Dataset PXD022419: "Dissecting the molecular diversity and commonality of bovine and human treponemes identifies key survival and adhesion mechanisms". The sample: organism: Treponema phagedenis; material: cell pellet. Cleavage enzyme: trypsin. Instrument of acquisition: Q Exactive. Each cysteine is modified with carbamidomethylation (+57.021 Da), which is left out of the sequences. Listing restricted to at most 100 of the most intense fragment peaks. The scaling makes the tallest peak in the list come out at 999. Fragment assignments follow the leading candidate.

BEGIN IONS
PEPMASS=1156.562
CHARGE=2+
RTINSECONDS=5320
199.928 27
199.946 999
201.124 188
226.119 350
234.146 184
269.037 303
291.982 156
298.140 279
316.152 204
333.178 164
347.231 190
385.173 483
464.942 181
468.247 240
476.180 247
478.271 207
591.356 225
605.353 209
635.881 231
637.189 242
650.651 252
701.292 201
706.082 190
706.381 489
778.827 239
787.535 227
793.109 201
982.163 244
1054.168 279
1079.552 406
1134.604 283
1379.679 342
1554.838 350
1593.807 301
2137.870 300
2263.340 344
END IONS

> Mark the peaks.
ion	m/z
y2 +SK	234.146
y3 +I	347.231
y4 +M	478.271
y5 +L	591.356
y6 +D	706.381
y10	1134.604
y12 +NM	1379.679
y14 +IT	1593.807
b3 +DSL	316.152
b4 +C	476.180
b3-H2O	298.140
b7-H2O	701.292

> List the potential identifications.
DSLCVGSITNMDTIVDLMISK
How sure: 0.99
Competing matches: nothing close

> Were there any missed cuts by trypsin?
No, none.